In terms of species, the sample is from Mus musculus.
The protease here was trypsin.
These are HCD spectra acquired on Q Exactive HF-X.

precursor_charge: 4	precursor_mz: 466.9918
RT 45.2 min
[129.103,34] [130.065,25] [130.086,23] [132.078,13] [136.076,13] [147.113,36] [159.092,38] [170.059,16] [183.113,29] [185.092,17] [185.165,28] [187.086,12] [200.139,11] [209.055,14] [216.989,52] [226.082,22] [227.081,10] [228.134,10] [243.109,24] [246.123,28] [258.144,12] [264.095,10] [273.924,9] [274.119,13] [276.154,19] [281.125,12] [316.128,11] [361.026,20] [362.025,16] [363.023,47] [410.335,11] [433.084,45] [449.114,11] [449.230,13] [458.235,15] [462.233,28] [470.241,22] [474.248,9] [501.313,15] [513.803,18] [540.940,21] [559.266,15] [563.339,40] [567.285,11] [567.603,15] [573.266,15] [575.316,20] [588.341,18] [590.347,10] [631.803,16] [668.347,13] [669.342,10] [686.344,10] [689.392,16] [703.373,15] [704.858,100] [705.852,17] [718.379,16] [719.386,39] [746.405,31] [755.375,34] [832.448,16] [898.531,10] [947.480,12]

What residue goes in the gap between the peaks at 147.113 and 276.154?
The separation is 129.041, consistent with glutamate (E) at residue mass 129.043.

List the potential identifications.
LNQTPERWHQLWEK (confident)

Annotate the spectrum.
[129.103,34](y1-H2O) [130.065,25](?) [130.086,23](y1-NH3) [132.078,13](?) [136.076,13](?) [147.113,36](y1) [159.092,38](imm W) [170.059,16](?) [183.113,29](?) [185.092,17](?) [185.165,28](?) [187.086,12](?) [200.139,11](a2) [209.055,14](?) [216.989,52](?) [226.082,22](?) [227.081,10](?) [228.134,10](b2) [243.109,24](?) [246.123,28](?) [258.144,12](y2-H2O) [264.095,10](?) [273.924,9](?) [274.119,13](?) [276.154,19](y2) [281.125,12](?) [316.128,11](?) [361.026,20](?) [362.025,16](?) [363.023,47](?) [410.335,11](?) [433.084,45](?) [449.114,11](?) [449.230,13](?) [458.235,15](?) [462.233,28](y3) [470.241,22](y10+++) [474.248,9](?) [501.313,15](?) [513.803,18](?) [540.940,21](?) [559.266,15](?) [563.339,40](?) [567.285,11](?) [567.603,15](?) [573.266,15](?) [575.316,20](y4) [588.341,18](?) [590.347,10](?) [631.803,16](?) [668.347,13](?) [669.342,10](?) [686.344,10](y5-NH3) [689.392,16](?) [703.373,15](y5) [704.858,100](y10++) [705.852,17](?) [718.379,16](?) [719.386,39](?) [746.405,31](?) [755.375,34](y11++) [832.448,16](?) [898.531,10](?) [947.480,12](?)

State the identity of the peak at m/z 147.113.
The peak at m/z 147.113 is the ion y1, which here means the last residue (K), charge 1+.

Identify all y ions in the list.
y1, y2, y3, y4, y5, y10 and y11.

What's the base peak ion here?
Identity of m/z 704.858: y10++ - the last 10 residues (PERWHQLWEK), charge 2+.